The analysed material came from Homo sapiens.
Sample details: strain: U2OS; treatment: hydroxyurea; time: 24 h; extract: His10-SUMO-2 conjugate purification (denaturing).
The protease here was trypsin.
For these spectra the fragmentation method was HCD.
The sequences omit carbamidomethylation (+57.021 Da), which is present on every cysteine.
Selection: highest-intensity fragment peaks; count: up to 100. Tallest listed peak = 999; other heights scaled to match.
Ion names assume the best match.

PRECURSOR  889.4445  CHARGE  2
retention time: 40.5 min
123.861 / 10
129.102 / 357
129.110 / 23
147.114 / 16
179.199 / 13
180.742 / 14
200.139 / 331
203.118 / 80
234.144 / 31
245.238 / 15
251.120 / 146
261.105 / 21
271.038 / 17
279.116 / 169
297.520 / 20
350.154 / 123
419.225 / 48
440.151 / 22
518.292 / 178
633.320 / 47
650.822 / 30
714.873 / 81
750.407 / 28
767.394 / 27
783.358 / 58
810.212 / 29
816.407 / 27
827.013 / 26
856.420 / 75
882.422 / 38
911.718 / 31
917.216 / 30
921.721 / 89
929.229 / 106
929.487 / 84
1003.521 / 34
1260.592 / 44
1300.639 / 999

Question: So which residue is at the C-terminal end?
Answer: K = lysine.

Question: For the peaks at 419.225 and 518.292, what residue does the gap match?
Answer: A gap of 99.067 fits valine (V), residue mass 99.068.

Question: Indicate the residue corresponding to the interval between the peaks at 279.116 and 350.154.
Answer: With a residue mass of 71.037, alanine (A) matches the gap of 71.038.

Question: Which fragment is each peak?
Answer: y1-18 (129.102), y1 (147.114), int. AK (200.139), y2 (234.144), a2 (251.120), b2-18 (261.105), b2 (279.116), b3 (350.154), y4 (419.225), y5 (518.292), y6 (633.320), y12^2 (650.822), y13^2 (714.873), b11 (1260.592), y12 (1300.639)

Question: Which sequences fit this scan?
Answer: FMAKPAEEQLDVGQSK
Confidence: 99%

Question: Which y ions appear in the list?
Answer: y1, y2, y4, y5, y6, y12 and y13.

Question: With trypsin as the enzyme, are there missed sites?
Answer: There are none.